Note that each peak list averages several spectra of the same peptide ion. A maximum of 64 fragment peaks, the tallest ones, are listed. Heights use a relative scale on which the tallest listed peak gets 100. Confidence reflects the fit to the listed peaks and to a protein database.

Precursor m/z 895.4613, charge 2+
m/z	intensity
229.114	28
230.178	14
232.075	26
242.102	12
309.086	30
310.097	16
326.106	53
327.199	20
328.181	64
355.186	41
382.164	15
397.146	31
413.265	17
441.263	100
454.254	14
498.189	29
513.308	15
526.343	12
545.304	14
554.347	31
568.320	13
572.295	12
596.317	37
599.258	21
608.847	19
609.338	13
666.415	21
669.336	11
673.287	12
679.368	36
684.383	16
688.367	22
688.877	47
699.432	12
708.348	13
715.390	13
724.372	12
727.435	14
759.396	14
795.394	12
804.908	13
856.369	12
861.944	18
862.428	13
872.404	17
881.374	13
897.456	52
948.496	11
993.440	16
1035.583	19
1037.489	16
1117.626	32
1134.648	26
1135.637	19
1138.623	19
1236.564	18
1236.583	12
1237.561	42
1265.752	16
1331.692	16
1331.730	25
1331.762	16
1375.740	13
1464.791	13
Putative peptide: DLVLLTAAHTVGTTAC(+57.02)F (confident)
Chemical formula: C79H128N20O25S | Monoisotopic mass: 1788.9080 Da | Matched intensity: 41% | Stretches of unproven order: D1-L2, T6-A8, C16-F17
Ion assignments: {"441.263": "b4", "328.181": "b3", "326.106": "y2", "596.317": "b12²⁺", "397.146": "y3", "554.347": "b5", "498.189": "y4", "229.114": "b2", "1134.648": "b11", "688.367": "b14-H2O²⁺", "599.258": "y5", "1135.637": "b11 13C", "1035.583": "b10", "1236.564": "y12", "413.265": "a4", "993.440": "y9", "1375.740": "b14-H2O", "1464.791": "b15", "526.343": "a5", "856.369": "y8"}

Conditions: The specimen is from Zea mays. Peptides were fragmented with CID.